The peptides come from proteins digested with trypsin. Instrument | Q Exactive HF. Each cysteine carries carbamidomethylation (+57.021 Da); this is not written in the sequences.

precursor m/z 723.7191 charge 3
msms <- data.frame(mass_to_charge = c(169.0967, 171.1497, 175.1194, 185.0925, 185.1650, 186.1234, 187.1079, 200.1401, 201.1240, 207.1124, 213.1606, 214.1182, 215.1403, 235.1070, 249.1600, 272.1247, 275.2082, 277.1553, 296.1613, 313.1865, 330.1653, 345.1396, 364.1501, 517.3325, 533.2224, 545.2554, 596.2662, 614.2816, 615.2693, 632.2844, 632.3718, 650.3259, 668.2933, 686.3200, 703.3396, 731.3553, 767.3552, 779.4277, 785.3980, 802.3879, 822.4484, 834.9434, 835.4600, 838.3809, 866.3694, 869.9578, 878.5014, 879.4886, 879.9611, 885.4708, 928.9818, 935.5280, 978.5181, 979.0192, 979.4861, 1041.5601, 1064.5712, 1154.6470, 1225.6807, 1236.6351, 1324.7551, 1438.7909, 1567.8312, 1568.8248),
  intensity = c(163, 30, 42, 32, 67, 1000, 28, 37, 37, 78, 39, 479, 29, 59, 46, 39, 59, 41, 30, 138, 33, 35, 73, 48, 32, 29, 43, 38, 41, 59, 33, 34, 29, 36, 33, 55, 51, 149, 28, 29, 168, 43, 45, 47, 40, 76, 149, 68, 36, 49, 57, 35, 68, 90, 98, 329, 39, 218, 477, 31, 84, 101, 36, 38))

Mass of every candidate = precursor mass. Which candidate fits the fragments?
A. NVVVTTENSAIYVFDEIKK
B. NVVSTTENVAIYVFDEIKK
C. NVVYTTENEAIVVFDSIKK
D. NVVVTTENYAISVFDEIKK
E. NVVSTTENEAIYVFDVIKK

Answer: B (NVVSTTENVAIYVFDEIKK).

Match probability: 0.99
Matched peaks:
* 169.10 = internal VS-H2O
* 186.12 = a2
* 187.11 = internal VS
* 214.12 = b2
* 249.16 = internal IY-CO
* 275.21 = y2
* 277.16 = internal IY
* 296.16 = b3-NH3
* 313.19 = b3
* 345.14 = internal TEN
* 517.33 = y4
* 731.36 = b7
* 779.43 = y6
* 834.94 = y14++
* 878.50 = y7
* 885.47 = y15++
* 928.98 = y16++
* 978.52 = y17++
* 979.02 = y17++ iso1
* 1041.56 = y8
* 1154.65 = y9
* 1225.68 = y10
* 1324.76 = y11
* 1438.79 = y12
* 1567.83 = y13
* 1568.82 = y13 iso1